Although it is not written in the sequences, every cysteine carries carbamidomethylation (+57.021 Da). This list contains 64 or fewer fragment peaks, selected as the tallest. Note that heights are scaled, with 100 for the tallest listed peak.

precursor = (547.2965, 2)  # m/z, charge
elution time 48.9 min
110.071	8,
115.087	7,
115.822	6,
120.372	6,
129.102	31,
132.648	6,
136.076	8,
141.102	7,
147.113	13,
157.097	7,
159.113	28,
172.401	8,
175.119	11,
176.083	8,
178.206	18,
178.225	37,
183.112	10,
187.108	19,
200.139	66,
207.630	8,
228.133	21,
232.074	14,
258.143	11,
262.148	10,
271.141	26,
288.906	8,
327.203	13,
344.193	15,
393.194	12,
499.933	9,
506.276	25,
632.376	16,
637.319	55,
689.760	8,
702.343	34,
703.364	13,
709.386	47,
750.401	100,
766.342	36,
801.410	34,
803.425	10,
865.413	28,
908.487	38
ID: TK(gg)LMLMSR (confidence 99%)
PTMs: a diglycine remnant of ubiquitin on K2
Elemental formula: C45H84N14O13S2
Precursor mass error: +0.1 ppm
Bonds covered: 6 of 7
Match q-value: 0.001
Source protein: RNA-binding protein FXR1 (FXR1, P51114)
Residues: 194-201
Taxon: Homo sapiens
Observed mass: 1092.578 Da
Stretches of unproven order: T1-K2
Peak identities: 175.119 -> y1, 262.148 -> y2, 344.193 -> b2, 393.194 -> y3, 506.276 -> y4, 637.319 -> y5, 750.401 -> y6

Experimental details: Taxon: Homo sapiens. The sample: strain: HEK293T; material: cells; genotype: mysterin RZ finger mutant (H4509A) overexpression; extract: K-ε-GG ubiquitin remnant peptide enrichment. Proteins were digested with trypsin. Instrument = Orbitrap Fusion Lumos; fragmentation = HCD.